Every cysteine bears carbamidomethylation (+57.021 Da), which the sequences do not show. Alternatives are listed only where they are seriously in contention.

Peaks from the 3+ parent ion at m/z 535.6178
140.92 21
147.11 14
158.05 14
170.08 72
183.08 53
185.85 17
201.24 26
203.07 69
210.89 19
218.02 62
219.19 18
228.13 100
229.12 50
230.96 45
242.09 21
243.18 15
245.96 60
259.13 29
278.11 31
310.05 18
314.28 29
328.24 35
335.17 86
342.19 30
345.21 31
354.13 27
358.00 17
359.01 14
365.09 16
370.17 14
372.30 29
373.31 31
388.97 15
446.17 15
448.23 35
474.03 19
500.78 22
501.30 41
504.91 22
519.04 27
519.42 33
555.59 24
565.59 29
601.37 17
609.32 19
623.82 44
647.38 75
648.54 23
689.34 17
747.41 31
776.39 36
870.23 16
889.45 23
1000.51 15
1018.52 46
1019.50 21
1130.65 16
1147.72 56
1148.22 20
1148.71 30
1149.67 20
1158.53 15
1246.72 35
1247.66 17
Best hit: INMVEELEKALGMK
ID confidence: very high
Also possible: none found
Calculated monoisotopic mass: 1603.8314 Da | Precursor mass error: +0.1 ppm | Intensity explained: 41% | Bonds covered: 12 of 13 | Protein: Lysine--tRNA ligase (KARS1, Q15046) | Measured neutral mass: 1603.832 Da
Peak identities: 147.11 [y1] | 228.13 [b2] | 278.11 [y2] | 335.17 [y3] | 342.19 [b3-NH3] | 388.97 [y7²⁺] | 448.23 [y4] | 500.78 [y9-H2O²⁺] | 501.30 [y5-H2O] | 519.42 [y5] | 623.82 [y11²⁺] | 647.38 [y6] | 648.54 [y6 13C] | 689.34 [y12²⁺] | 776.39 [y7] | 889.45 [y8] | 1000.51 [y9-H2O] | 1018.52 [y9] | 1019.50 [y9 13C] | 1147.72 [y10] | 1246.72 [y11] | 1247.66 [y11 13C]

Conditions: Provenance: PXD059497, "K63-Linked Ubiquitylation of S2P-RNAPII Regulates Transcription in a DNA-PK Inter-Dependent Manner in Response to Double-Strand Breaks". Material from Homo sapiens was analysed. Conditions of this sample: strain: U2OS; material: cell lysate immunoprecipitate; treatment: neocarzinostatin; time: 30 min; antibody: S2P-RNAPII; extract: immunoprecipitation, on-bead digestion. Protein cleavage by trypsin. Spectra from Orbitrap Fusion Lumos, fragmentation method HCD. The fragment scans are low resolution (about ±0.5 m/z).